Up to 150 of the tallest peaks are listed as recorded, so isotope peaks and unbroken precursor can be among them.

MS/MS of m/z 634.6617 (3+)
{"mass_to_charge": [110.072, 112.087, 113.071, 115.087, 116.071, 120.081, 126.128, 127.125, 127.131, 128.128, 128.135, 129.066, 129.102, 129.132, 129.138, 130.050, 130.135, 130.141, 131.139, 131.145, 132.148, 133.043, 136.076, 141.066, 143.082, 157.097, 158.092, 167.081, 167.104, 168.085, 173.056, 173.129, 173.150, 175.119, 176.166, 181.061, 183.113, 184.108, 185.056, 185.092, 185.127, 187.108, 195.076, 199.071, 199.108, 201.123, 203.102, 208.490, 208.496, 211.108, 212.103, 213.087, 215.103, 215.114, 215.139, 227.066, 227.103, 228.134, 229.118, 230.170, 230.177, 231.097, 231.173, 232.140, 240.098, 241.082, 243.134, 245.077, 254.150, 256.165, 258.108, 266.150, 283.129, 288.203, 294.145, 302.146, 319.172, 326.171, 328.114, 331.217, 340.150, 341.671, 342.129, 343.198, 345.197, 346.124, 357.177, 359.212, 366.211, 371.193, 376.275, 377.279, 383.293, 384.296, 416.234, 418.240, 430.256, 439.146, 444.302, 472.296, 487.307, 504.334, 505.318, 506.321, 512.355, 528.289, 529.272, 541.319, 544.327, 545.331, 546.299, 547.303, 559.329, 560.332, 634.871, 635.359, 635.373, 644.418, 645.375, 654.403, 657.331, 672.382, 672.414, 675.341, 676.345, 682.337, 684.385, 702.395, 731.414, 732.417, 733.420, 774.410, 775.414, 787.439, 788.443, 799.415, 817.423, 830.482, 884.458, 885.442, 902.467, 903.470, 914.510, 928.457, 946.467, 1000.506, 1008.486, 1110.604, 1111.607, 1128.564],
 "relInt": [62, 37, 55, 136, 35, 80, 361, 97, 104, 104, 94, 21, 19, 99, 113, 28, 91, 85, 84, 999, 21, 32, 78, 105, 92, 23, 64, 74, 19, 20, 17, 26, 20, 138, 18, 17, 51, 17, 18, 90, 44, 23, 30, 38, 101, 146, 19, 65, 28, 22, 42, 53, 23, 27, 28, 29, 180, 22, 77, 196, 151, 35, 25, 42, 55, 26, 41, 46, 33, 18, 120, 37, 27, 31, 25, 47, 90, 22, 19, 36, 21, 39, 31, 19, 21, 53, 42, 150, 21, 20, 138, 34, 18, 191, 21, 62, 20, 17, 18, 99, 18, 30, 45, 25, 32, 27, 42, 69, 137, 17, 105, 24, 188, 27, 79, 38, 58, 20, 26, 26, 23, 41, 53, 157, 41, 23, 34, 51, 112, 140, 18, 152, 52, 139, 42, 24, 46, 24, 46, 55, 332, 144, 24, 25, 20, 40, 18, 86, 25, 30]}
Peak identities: 131.145 tag reporter | 126.128 tag reporter | 902.467 b6 | 230.170 cleaved tag | 559.329 b3 | 675.341 y6 | 774.410 y7 | 359.212 b1 | 903.470 b6 iso1 | 787.439 b5 | 175.119 y1 | 129.138 tag reporter | 546.299 y5 | 128.128 tag reporter | 127.131 tag reporter | 129.132 tag reporter | 472.296 b2 | 127.125 tag reporter | 128.135 tag reporter | 130.135 tag reporter | 319.172 y3 | 130.141 tag reporter | 131.139 tag reporter | 541.319 b3-H2O | 158.092 y1-NH3 | 418.240 y4 | 885.442 y8-H2O | 672.414 b4 | 775.414 y7 iso1 | 302.146 y3-NH3 | 884.458 b6-H2O | 232.140 y2 | 529.272 y5-NH3 | 357.177 int(VEQ) | 788.443 b5 iso1 | 676.345 y6 iso1 | 1000.506 y9 | 112.087 imm R-NH3 | 331.217 a1 | 342.129 int(DPE) | 1128.564 b8 | 528.289 y5-H2O | 560.332 b3 iso1 | 215.114 y2-NH3 | 654.403 b4-H2O | 231.173 cleaved tag iso1 | 547.303 y5 iso1 | 682.337 int(PEVEQV) | 657.331 y6-H2O | 326.171 int(PEV) | 132.148 tag reporter iso1 | 644.418 a4 | 328.114 int(DDP) | 444.302 a2
ID: (tmt)-ELSLDDPEVEQVSGR
Est. probability: 99%
Formula: C77[13C]4H133N20[15N]O31; Calculated mass: 1900.9581 Da; Precursor mass error: +2.7 ppm; Matched intensity: 53%; Neutral mass: 1900.963 Da; Order taken from the database: P7-E8

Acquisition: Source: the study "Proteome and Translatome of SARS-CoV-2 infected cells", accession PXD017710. The sample originates from Homo sapiens. Recorded for this sample: run type: fraction series; material: cells; fraction: 1. Protease for the digest: trypsin. Mass spectrometer: Q Exactive HF. Fragmentation method: HCD.